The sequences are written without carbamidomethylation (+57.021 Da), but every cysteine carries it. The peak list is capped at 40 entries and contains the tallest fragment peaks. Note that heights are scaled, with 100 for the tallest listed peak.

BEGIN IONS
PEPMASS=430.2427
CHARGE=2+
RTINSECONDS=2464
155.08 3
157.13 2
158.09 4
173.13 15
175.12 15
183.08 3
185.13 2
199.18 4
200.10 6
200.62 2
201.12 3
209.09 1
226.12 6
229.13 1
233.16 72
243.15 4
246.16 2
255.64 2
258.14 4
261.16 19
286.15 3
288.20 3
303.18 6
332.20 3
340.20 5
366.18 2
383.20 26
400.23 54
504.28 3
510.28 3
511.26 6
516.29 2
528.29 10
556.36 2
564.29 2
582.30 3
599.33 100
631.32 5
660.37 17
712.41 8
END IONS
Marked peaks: int(PG) = 155.08, int(IA-CO) = 157.13, y1-NH3 = 158.09, y1 = 175.12, int(IA) = 185.13, int(AQ) = 200.10, y4^2 = 200.62, int(QP) = 226.12, y2-NH3 = 229.13, a2 = 233.16, y2 = 246.16, b2 = 261.16, y3-NH3 = 286.15, y3 = 303.18, b3 = 332.20, y4-NH3 = 383.20, y4 = 400.23, y5-NH3 = 511.26, y5 = 528.29, y6-NH3 = 582.30, y6 = 599.33, y7 = 712.41
Best match: FIAQPGAR
Estimated probability: 0.99
Runners-up: none found
Mods: none | Share of listed intensity explained: 82% | Cleavages seen: 7 of 7 | Residues the ladder does not order: none

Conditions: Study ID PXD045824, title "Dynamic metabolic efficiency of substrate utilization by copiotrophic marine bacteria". Species in the dataset: Alteromonas macleodii and Ruegeria pomeroyi DSS-3. Sample conditions: strain: DSS-3; material: cells; medium: glucose + acetate. The peptides come from proteins digested with trypsin. Spectrometer: Orbitrap Fusion.